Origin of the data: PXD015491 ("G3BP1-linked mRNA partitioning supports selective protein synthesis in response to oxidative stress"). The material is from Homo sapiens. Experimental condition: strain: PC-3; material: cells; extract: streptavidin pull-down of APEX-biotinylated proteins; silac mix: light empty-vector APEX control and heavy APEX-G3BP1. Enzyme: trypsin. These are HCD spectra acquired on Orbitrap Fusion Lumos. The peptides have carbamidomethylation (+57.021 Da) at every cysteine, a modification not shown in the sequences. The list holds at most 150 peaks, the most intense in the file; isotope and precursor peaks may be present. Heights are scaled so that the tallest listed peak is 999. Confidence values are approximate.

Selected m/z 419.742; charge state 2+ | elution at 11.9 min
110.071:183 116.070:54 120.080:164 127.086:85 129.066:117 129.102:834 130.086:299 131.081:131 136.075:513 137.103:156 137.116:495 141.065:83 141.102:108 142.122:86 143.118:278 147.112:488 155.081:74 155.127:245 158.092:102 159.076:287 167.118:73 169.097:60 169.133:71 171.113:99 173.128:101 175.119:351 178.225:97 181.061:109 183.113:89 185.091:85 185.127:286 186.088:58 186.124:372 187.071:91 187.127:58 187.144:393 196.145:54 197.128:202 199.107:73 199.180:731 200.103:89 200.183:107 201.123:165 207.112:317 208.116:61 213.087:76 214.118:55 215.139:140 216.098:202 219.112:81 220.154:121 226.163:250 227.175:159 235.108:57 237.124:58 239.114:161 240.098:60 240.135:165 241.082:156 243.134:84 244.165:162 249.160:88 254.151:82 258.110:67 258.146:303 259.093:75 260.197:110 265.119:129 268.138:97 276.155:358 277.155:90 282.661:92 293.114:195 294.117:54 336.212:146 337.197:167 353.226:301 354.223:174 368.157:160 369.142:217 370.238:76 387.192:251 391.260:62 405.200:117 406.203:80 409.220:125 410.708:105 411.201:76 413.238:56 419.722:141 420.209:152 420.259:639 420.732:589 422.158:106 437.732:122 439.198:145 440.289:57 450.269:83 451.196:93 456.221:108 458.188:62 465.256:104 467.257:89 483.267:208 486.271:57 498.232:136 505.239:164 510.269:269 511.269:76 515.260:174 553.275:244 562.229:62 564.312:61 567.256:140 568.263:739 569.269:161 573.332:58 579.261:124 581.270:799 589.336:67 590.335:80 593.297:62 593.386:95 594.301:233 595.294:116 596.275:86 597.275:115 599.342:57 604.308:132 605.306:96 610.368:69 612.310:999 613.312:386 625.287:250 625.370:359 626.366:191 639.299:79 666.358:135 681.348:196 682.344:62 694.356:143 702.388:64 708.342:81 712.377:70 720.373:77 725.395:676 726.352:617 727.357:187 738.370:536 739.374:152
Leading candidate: LLEEQAK(+8), secure
Modified residues: a heavy SILAC label on K7
Explained intensity: 19%
Bond coverage: 6 of 6
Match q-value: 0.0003
Measured neutral mass: 837.469 Da
Order not shown by the fragments: none
Peak annotations:
155.127  y1
226.163  y2
354.223  y3
483.267  y4
612.310  y5
725.395  y6
227.175  b2
137.116  y1-H2O
336.212  y3-H2O
337.197  y3-NH3
465.256  y4-H2O
594.301  y5-H2O
467.257  b4-H2O
666.358  b6-H2O
199.180  a2
200.183  a2 iso1
613.312  y5 iso1